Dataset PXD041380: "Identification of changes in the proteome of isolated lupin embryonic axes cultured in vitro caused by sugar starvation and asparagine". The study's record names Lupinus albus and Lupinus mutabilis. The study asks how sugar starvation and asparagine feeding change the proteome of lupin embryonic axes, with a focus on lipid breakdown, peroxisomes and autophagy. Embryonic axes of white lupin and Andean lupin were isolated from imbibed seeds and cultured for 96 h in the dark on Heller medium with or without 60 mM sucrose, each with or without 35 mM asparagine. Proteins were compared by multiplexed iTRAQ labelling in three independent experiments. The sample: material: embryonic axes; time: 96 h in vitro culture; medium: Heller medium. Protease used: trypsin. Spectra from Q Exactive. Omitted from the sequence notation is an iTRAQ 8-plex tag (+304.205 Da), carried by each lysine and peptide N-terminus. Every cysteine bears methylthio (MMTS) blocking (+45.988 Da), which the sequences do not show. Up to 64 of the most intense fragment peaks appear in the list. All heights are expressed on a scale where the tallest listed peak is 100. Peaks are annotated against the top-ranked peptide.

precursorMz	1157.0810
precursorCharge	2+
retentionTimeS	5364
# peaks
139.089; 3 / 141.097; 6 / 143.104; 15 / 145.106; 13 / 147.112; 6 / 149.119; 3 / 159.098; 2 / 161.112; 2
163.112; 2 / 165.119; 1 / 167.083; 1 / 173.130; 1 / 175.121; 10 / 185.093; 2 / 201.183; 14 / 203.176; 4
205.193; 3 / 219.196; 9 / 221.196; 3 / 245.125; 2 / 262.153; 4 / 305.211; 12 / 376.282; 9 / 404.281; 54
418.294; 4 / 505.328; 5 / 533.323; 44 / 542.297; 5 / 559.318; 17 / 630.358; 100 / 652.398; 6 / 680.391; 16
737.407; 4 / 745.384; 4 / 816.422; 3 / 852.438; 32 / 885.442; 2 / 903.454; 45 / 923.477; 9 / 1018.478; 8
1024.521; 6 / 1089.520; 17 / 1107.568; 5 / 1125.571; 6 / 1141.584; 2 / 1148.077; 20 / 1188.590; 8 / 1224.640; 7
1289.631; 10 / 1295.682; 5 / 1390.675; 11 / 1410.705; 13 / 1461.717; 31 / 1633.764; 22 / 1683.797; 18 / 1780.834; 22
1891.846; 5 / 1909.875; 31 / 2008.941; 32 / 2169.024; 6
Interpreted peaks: 175.12 (y1), 262.15 (y2), 559.32 (y5), 630.36 (y6), 745.38 (y7), 816.42 (y8), 903.45 (y9), 1018.48 (y10), 1089.52 (y11), 1188.59 (y12), 1289.63 (y13), 1390.68 (y14), 1461.72 (y15), 1633.76 (y17), 1780.83 (y18), 1909.88 (y19), 404.28 (b1), 533.32 (b2), 680.39 (b3), 737.41 (b4), 852.44 (b5), 923.48 (b6), 1024.52 (b7), 1125.57 (b8), 1224.64 (b9), 1295.68 (b10), 1410.71 (b11), 1683.80 (b14), 245.13 (y2-NH3), 542.30 (y5-NH3), 885.44 (y9-H2O), 1107.57 (b8-H2O), 376.28 (a1), 505.33 (a2), 652.40 (a3), 1148.08 (prec-H2O^2), 167.08 (int(PS-H2O)), 185.09 (int(PS)), 305.21 (cleaved tag)
Assignment: VEFGDATTVADSADAPSISR 99%
Molecular formula: C91[13C]7H157N26[15N]O37
Calculated mass: 2312.1439 Da
Mass error: +1.5 ppm
Bonds covered: 17 of 19
Neutral mass: 2312.147 Da
Stretches of unproven order: P16-I18